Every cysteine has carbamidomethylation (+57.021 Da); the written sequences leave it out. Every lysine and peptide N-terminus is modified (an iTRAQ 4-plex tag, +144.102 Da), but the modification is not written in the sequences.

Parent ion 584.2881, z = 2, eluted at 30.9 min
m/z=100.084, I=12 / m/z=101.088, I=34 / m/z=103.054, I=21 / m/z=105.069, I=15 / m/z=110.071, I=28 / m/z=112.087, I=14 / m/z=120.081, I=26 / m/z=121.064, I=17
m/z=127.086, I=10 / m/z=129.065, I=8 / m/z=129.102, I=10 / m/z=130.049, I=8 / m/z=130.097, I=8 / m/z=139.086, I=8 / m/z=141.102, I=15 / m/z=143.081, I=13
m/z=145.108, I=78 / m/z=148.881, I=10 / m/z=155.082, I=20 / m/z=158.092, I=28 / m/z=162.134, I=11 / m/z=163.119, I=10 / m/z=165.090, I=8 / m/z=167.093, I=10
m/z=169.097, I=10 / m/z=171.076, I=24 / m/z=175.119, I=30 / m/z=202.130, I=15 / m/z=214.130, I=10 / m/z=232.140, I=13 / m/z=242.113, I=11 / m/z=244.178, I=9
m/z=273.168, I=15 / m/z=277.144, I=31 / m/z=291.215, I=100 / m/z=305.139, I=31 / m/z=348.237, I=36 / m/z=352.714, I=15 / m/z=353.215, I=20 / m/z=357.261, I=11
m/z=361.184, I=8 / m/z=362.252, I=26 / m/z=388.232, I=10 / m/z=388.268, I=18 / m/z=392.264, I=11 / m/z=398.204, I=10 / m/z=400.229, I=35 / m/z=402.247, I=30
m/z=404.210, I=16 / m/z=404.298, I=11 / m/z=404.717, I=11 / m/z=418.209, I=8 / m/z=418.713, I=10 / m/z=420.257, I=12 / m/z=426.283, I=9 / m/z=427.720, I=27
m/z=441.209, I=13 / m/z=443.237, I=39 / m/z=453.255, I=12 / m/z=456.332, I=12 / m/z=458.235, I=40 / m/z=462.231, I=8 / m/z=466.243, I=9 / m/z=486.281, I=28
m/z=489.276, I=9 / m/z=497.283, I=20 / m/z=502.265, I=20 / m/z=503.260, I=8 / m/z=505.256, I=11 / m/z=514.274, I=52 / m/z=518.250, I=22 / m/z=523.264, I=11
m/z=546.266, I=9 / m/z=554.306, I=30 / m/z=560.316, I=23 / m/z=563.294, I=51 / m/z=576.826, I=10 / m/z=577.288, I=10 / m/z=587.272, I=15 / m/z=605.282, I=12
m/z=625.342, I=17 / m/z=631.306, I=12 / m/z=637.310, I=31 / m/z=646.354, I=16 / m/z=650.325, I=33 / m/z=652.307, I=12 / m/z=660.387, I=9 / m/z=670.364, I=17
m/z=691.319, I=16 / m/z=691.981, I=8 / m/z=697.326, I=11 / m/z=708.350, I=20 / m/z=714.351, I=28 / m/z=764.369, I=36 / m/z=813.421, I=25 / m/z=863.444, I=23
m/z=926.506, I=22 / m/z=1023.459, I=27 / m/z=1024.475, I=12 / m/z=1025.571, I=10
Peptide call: CVNSPGSFR (99%)
PTMs: only the fixed ones | Share of listed intensity explained: 25% | Bond coverage: 6 of 8 | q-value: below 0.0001 | Species: Homo sapiens | Neutral mass: 1166.562 Da | Order not shown by the fragments: G6-F8
Peak labels:
- immonium R-NH3, 112.087
- immonium F, 120.081
- cleaved tag, 145.108
- y1-NH3, 158.092
- y1, 175.119
- a1, 277.144
- b1, 305.139
- b2, 404.210
- y4, 466.243
- b3, 518.250
- y5-NH3, 546.266
- y5, 563.294
- a4, 577.288
- b4-H2O, 587.272
- b4, 605.282
- y6, 650.325
- y7, 764.369
- y8, 863.444

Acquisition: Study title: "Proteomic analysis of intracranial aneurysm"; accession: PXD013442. The origin of the sample is Homo sapiens. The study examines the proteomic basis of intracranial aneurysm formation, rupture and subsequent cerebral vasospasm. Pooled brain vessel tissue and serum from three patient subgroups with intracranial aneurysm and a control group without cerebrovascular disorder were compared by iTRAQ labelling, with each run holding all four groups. The sample: material: brain vessel tissue; groups in itraq mix: control and three intracranial aneurysm subgroups (pooled). The protease used was trypsin. Peptides were fragmented with HCD and the spectra were recorded on LTQ Orbitrap.